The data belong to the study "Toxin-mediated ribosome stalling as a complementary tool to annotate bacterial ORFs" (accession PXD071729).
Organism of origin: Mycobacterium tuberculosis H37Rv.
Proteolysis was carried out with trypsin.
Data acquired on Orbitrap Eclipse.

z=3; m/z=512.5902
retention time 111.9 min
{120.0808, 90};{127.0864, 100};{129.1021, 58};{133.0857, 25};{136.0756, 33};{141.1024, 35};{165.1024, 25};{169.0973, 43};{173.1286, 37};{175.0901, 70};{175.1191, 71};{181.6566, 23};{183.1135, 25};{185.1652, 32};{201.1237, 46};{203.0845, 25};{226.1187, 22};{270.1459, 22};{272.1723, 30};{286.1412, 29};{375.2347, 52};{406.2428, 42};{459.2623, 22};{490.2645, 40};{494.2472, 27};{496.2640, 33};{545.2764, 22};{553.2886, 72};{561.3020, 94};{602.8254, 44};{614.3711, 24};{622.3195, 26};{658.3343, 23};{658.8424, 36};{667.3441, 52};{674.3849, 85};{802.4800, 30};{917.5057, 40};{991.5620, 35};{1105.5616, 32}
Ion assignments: 175.1191 -> y1; 375.2347 -> y3; 490.2645 -> y4; 561.3020 -> y5; 674.3849 -> y6; 802.4800 -> y7; 917.5057 -> y8; 459.2623 -> y8^2; 1105.5616 -> y10; 553.2886 -> y10^2; 602.8254 -> y11^2; 667.3441 -> y12^2; 203.0845 -> b2; 658.3343 -> y12-18^2; 658.8424 -> y12-17^2; 175.0901 -> a2; 173.1286 -> int(TV-28); 183.1135 -> int(TV-18); 201.1237 -> int(TV); 286.1412 -> int(EVG)
Peptide candidates:
1) AMEVGMDKLADTVR - very strong, 99%
PTMs: none
Theoretical neutral mass: 1534.7483 Da
Error: +0.3 ppm
Intensity explained: 55%
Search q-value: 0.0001
Protein: Chaperonin GroEL 1 (groEL1, P9WPE9)
Protein's organism: Mycobacterium tuberculosis